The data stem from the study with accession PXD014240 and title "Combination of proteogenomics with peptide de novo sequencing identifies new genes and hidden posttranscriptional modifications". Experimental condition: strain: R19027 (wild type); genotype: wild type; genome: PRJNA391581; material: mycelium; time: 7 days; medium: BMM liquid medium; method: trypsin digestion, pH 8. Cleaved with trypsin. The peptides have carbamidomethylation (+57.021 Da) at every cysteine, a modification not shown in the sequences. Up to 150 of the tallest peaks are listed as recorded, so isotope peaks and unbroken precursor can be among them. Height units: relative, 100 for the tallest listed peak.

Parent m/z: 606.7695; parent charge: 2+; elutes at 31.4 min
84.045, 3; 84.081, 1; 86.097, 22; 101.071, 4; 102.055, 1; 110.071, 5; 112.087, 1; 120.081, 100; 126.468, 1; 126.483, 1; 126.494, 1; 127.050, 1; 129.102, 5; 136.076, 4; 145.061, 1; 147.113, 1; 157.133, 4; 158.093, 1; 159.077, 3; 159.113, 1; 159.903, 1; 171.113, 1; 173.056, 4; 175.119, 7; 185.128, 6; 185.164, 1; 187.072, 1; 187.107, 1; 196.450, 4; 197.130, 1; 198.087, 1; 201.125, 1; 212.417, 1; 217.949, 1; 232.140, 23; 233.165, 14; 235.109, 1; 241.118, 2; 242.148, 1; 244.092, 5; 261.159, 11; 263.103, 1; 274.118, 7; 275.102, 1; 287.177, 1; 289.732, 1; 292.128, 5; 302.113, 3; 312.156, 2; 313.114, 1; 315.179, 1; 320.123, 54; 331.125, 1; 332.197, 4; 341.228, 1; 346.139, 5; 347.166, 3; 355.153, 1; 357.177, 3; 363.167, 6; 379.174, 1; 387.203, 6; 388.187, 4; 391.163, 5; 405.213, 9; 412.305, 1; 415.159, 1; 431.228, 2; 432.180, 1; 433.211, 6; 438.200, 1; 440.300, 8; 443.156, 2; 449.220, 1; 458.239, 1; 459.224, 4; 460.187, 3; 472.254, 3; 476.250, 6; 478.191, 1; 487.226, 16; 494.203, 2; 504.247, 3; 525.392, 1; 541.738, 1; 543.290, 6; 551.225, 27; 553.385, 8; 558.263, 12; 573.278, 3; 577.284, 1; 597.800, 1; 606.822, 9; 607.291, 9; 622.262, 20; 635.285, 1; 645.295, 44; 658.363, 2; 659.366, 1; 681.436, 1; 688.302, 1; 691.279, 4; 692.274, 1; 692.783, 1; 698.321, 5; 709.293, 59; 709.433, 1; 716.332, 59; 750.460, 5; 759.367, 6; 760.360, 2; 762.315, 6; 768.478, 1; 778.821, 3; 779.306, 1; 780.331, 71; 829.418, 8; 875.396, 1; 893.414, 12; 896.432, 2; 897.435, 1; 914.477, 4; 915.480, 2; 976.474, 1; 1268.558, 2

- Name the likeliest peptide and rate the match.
  GDFLASAGM(+15.99)DGR
Reliability: 99%

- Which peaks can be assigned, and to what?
  86.097 imm(L/I); 112.087 imm(R-NH3); 120.081 imm(F); 145.061 a2+; 157.133 int LA-CO; 158.093 y1-NH3+; 159.077 int AS; 173.056 b2+; 175.119 y1+; 185.128 int LA; 232.140 y2+; 233.165 int FL-CO; 235.109 int DF-CO; 261.159 int FL; 263.103 int DF; 292.128 a3+; 302.113 b3-H2O+; 320.123 b3+; 332.197 int FLA; 347.166 y3+; 355.153 y7++; 405.213 a4+; 433.211 b4+; 476.250 a5+; 487.226 y5-CH4SO+; 494.203 y4+; 504.247 b5+; 551.225 y5+; 558.263 y6-CH4SO+; 622.262 y6+; 645.295 y7-CH4SO+; 691.279 y7-H2O+; 709.293 y7+; 716.332 y8-CH4SO+; 762.315 y8-H2O+; 780.331 y8+; 829.418 y9-CH4SO+; 893.414 y9+

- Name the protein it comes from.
  WD40 repeat-like protein (SMACR_05993, A0A8S8ZQU4), residues 266 to 277.

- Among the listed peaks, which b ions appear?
  b2, b3, b4 and b5.